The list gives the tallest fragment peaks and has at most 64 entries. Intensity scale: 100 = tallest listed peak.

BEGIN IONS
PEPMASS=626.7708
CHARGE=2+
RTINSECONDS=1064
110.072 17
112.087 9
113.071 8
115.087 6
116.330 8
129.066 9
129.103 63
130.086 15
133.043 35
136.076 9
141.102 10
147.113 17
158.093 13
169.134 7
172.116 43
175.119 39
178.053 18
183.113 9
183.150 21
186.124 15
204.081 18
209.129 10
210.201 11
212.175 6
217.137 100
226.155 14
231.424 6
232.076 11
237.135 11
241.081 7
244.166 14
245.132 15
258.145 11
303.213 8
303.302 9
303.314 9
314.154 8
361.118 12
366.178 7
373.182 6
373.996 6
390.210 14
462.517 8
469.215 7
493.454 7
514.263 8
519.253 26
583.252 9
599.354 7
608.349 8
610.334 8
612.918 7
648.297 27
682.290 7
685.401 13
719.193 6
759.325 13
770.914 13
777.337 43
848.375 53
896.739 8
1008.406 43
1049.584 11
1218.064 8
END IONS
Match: MLC[+57.0215]AEEEQSR
Match confidence: very strong, 99%
Modified residues: carbamidomethylation on C3 | Chemical formula: C48H81N15O20S2 | Theoretical neutral mass: 1251.5224 Da | Precursor error: +3.7 ppm | Matched intensity: 44% | Backbone bonds with an ion: 7 of 9 | Protein: Growth factor receptor-bound protein 14 (Grb14, Q9JLM9) | Residues: 319-328
Peaks accounted for: immonium R-NH3 112.087; immonium C(cam) 133.043; y1-NH3 158.093; y1 175.119; a2 217.137; b2 245.132; internal C[+57.0215]AE 361.118; y3-NH3 373.182; y3 390.210; y4 519.253; y5 648.297; y6-H2O 759.325; y6 777.337; y7 848.375; y8 1008.406

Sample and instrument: This sample is of Mus musculus origin. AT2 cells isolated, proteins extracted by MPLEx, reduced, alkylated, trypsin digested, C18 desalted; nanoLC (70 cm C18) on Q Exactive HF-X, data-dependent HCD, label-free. Conditions of this sample: strain: C57BL/6J; material: isolated lung alveolar type 2 cells; genotype: wild type (WT/CreERT). Digestion enzyme: trypsin. These are HCD spectra.